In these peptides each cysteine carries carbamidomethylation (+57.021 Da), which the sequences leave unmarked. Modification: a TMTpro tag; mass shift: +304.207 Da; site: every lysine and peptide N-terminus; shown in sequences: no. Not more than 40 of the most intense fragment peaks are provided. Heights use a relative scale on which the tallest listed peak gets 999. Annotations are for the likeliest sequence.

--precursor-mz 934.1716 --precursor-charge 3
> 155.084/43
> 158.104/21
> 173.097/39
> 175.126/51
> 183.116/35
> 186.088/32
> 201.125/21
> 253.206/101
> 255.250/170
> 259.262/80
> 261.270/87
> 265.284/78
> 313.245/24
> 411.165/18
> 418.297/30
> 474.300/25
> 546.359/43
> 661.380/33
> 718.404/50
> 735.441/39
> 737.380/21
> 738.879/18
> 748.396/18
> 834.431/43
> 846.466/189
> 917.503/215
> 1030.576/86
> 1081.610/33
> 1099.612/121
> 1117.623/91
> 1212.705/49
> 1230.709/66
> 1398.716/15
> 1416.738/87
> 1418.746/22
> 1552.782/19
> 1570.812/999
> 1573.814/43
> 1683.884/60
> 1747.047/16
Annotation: [(474.300, "y4"), (834.431, "y8"), (1416.738, "y14"), (737.380, "y15²⁺ +G"), (1570.812, "y16 +P"), (1683.884, "y17 +I"), (418.297, "b1 +L"), (546.359, "b2 +Q"), (661.380, "b3 +D"), (718.404, "b4 +G"), (846.466, "b5 +Q"), (917.503, "b6 +A"), (1030.576, "b7 +L"), (1117.623, "b8 +S"), (1230.709, "b9 +I"), (1398.716, "y14-H2O"), (1552.782, "y16-H2O"), (1099.612, "b8-H2O"), (1212.705, "b9-H2O"), (186.088, "GQ internal"), (201.125, "LS internal")]
Possible sequences: {"LQDGQALSIPGPGSLEVSGTDSIVR": "high"}
Chemical formula: C114[13C]7H203N31[15N]2O42; Monoisotopic mass: 2799.4939 Da; Mass error: -0.3 ppm; Intensity explained: 71%; Backbone bonds with an ion: 13 of 24; From protein: Monofunctional C1-tetrahydrofolate synthase, mitochondrial (Mthfd1l, G3GU10); Observed mass: 2799.493 Da; Stretches of unproven order: P12-V17, S18-D21, S22-R25

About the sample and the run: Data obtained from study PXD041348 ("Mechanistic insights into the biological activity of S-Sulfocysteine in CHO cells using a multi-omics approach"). Sample species: Cricetulus griseus. Sample details: run type: fraction series; strain: CHO-K1 GS; material: cells; extract: tryptic peptides, high pH reversed-phase fraction; fraction: fraction 2. Digested with trypsin. Instrument of acquisition: timsTOF Pro.